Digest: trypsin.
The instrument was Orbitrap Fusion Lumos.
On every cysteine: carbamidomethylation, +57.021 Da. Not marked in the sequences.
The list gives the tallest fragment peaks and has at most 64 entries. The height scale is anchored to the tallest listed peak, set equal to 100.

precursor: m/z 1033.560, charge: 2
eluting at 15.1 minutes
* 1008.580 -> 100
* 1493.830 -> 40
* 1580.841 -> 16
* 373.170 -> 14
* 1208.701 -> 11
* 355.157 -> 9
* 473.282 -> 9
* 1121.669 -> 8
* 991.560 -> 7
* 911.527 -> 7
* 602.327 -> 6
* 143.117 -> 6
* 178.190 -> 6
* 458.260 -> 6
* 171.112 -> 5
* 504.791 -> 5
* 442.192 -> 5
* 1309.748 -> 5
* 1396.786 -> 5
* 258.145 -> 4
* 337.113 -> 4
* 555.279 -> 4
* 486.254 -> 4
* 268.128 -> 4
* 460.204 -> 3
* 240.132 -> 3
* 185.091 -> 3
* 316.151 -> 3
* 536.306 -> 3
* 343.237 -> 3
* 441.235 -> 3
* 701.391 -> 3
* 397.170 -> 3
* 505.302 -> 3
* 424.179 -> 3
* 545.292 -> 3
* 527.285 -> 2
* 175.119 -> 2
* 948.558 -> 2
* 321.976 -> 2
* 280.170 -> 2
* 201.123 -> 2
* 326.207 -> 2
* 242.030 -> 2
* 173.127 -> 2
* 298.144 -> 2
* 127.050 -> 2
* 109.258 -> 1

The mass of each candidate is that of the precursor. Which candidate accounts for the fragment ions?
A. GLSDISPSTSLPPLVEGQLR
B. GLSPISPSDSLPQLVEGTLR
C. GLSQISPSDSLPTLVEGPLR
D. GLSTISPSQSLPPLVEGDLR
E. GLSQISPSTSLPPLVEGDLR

A, GLSDISPSTSLPPLVEGQLR.

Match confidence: almost certain, 99%
Peak identities: y1 175.119, y4 473.282, y5 602.327, y6 701.391, y8 911.527, y9 1008.580, y10 1121.669, y11 1208.701, y12 1309.748, y13 1396.786, y14 1493.830, y15 1580.841, b2 171.112, b3 258.145, b4 373.170, b5 486.254, y9-NH3 991.560, b3-H2O 240.132, b4-H2O 355.157, b6-H2O 555.279, a2 143.117, a5 458.260, int. LS-CO 173.127, int. SP 185.091, int. LS 201.123, int. LSD 316.151, int. PPLVE 536.306